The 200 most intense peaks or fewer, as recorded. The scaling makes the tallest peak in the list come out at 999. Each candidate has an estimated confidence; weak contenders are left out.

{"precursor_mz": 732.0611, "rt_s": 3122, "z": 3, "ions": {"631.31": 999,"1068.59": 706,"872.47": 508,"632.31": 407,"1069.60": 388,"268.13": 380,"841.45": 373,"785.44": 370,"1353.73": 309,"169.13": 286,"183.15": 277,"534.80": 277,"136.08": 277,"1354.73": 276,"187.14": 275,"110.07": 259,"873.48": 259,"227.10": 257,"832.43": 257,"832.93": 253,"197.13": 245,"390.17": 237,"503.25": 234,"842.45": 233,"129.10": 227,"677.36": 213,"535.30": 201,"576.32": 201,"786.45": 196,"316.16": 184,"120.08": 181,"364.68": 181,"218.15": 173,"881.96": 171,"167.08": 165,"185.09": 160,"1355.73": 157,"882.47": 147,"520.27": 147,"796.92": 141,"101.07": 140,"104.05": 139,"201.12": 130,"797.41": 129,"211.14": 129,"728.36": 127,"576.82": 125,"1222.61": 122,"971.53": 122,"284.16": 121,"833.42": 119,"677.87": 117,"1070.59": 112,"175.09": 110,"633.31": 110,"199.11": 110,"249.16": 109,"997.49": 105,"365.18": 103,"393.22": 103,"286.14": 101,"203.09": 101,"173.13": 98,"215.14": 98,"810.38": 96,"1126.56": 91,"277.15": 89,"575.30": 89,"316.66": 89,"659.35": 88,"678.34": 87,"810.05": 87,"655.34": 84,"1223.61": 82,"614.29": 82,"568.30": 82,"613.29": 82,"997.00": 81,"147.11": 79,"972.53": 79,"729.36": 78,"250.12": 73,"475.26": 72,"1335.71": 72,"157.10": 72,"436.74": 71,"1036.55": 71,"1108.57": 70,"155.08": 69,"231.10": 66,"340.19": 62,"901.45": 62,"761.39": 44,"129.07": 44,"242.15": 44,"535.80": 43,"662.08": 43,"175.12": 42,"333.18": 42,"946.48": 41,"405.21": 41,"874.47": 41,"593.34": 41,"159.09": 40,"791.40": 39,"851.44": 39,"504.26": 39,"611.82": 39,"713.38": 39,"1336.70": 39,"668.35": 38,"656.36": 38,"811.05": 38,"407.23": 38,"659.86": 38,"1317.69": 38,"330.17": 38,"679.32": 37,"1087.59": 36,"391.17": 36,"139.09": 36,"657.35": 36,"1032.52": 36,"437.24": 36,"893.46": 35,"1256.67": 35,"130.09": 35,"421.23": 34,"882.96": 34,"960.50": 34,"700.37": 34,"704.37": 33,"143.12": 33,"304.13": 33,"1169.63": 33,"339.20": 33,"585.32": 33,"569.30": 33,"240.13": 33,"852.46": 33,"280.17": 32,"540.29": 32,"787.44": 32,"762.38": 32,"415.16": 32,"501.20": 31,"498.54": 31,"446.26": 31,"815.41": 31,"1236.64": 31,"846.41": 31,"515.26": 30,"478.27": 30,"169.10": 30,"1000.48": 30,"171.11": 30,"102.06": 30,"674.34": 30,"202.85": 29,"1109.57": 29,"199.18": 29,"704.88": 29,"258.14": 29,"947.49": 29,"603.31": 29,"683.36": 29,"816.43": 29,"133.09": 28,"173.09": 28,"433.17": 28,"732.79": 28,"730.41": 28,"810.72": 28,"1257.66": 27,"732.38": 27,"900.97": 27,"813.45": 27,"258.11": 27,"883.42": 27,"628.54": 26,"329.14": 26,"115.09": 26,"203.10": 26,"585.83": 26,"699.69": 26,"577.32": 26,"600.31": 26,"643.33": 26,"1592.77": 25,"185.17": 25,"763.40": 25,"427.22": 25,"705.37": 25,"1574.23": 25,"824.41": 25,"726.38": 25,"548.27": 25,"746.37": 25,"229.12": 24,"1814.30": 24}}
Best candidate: PEYLQPLPSTPVSPIELDAK [confident, 99%]
Mods: none
Molecular formula: C101H160N22O32
Precursor error: +2.1 ppm
Explained intensity: 65%
Backbone bonds with an ion: 17 of 19
Protein match: Zinc finger protein 503 (ZNF503, Q96F45)
Taxon: Homo sapiens
Stretches of unproven order: P1-E2, P14-I15
Peak identities: y1 147.11 | y2 218.15 | y3 333.18 | y4 446.26 | y5 575.30 | y7 785.44 | y7 2+ 393.22 | y8 872.47 | y8 2+ 436.74 | y9 971.53 | y10 1068.59 | y10 2+ 534.80 | y11 1169.63 | y11 2+ 585.32 | y12 1256.67 | y13 1353.73 | y13 2+ 677.36 | b2 227.10 | b3 390.17 | b4 503.25 | b5 631.31 | b6 728.36 | b7 841.45 | b10 1126.56 | y1-H2O 129.10 | y1-NH3 130.09 | y2-NH3 201.12 | y11-H2O 2+ 576.32 | y13-H2O 1335.71 | y13-H2O 2+ 668.35 | b5-H2O 613.29 | b5-NH3 614.29 | b7-NH3 824.41 | b10-H2O 1108.57 | a2 199.11 | a4 475.26 | a5 603.31 | a6 700.37 | a7 813.45 | prec-NH3 3+ 726.38 | PS-CO internal 157.10 | PS-H2O internal 167.08 | PV-CO internal 169.13 | PL-CO internal 183.15 | PS internal 185.09 | PV internal 197.13 | PL internal 211.14 | LD internal 229.12 | LQ internal 242.15 | YL-CO internal 249.16 | PST-H2O internal 268.13 | YL internal 277.15 | PVS internal 284.16 | PST internal 286.14 | LQP internal 339.20 | PIE internal 340.19 | YLQ internal 405.21 | SPIE internal 427.22 | PIELD internal 568.30 | PSTPVS internal 569.30 | imm Q 101.07 | imm E 102.06 | imm Y 136.08 | b3 iso1 391.17 | y8 2+ iso1 437.24 | b4 iso1 504.26 | y10 2+ iso1 535.30 | y10 2+ iso2 535.80 | y11-H2O 2+ iso1 576.82 | y11-H2O 2+ iso2 577.32 | y11 2+ iso1 585.83 | b5 iso1 632.31 | b5 iso2 633.31 | y13 2+ iso1 677.87 | b6 iso1 729.36 | y7 iso1 786.45 | b7 iso1 842.45 | y8 iso1 873.48 | y9 iso1 972.53 | y10 iso1 1069.60 | y10 iso2 1070.59 | b10-H2O iso1 1109.57 | y12 iso1 1257.66 | y13 iso1 1354.73 | y13 iso2 1355.73

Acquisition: The sample was taken from Homo sapiens. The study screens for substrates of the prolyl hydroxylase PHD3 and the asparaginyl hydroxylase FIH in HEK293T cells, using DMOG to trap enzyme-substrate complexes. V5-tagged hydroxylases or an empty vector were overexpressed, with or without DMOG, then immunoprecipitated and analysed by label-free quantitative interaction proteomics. Experimental condition: strain: HEK293T; medium: DMEM with 10% fetal calf serum and 2 mM glutamine; method: Q Exactive, HCD, label-free. Fragmented using HCD.